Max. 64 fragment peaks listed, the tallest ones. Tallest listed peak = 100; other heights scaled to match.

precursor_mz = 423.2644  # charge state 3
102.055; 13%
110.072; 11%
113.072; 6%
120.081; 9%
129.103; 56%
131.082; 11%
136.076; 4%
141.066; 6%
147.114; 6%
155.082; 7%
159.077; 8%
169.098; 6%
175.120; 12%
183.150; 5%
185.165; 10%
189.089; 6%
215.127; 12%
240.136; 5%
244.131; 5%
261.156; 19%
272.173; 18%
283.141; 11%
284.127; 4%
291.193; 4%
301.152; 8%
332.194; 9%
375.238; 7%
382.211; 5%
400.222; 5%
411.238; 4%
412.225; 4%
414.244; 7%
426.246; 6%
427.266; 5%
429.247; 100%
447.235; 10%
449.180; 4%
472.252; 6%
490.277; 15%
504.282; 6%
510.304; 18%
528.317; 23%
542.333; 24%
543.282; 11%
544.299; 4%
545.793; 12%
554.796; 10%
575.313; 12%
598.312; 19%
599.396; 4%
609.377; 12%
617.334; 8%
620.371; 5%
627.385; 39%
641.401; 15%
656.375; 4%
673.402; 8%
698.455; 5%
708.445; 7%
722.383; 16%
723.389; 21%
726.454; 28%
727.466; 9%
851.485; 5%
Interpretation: KVAAGTVVIPANK
ID confidence: 0.99
Modifications: none; Chemical formula: C57H102N16O16; Theoretical neutral mass: 1266.7660 Da; Intensity explained: 57%; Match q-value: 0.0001; Protein: Phosphomethylpyrimidine synthase (thiC, A0A1M6JLY2); Position in protein: 33-45; Precursor neutral mass: 1266.771 Da
Identified fragments:
429.247	y4
129.103	y1-H2O
627.385	b7
726.454	b8
542.333	y5
528.317	b6
261.156	y2
510.304	b6-H2O
641.401	y6
215.127	y4(2+)
609.377	b7-H2O
283.141	int. PAN
131.082	y2(2+)
332.194	y3
159.077	int. GT
301.152	int. AAGT
708.445	b8-H2O
147.114	y1
141.066	int. GT-H2O
169.098	int. PA
244.131	y2-NH3
698.455	a8
427.266	b5
411.238	y4-H2O
412.225	y4-NH3

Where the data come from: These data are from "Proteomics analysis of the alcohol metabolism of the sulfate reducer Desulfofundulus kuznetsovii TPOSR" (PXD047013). The sample was sourced from Desulfofundulus sp. TPOSR. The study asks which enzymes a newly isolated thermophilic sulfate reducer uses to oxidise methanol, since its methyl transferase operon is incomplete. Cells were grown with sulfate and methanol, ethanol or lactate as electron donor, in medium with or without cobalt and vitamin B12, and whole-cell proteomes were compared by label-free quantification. Experimental condition: strain: TPOSR (DSM 110707); genome: GCF_011393055.1; material: cells; treatment: lactate (20 mM) as electron donor; time: mid-exponential phase. The digestion used trypsin. MS2 spectra: HCD, acquired on Orbitrap Exploris 480.